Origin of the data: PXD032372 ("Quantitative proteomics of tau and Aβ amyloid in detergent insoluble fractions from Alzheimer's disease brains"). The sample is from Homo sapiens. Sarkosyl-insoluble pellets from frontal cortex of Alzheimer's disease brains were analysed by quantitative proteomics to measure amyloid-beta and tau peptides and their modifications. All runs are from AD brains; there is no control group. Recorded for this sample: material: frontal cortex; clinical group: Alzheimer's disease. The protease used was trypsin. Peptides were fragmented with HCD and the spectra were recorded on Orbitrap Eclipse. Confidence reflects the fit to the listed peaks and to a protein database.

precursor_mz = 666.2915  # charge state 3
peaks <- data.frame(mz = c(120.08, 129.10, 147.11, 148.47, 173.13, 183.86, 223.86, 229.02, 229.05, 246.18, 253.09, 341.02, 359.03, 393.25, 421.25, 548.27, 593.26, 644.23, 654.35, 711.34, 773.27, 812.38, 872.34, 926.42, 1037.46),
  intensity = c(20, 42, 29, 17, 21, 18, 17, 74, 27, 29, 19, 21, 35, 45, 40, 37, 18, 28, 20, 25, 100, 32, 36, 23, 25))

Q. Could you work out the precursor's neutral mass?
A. 1995.853 Da [(m/z − 1.00728) × 3].

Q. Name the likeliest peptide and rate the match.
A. HDDFEEVAQNTYTNADK
Confidence: very high, 99%

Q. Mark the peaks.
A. 147.11 y1 | 548.27 y5 | 711.34 y6 | 812.38 y7 | 926.42 y8 | 253.09 b2 | 644.23 b5 | 773.27 b6 | 872.34 b7 | 129.10 y1-H2O | 1037.46 y9-NH3 | 120.08 immonium F

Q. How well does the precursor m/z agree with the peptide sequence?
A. m/z (calc) = 666.2888; error = +4.0 ppm.

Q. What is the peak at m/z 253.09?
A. mz=253.09; ion=b2; description=the first 2 residues (HD), charge 1+

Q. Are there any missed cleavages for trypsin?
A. Missed sites: 0.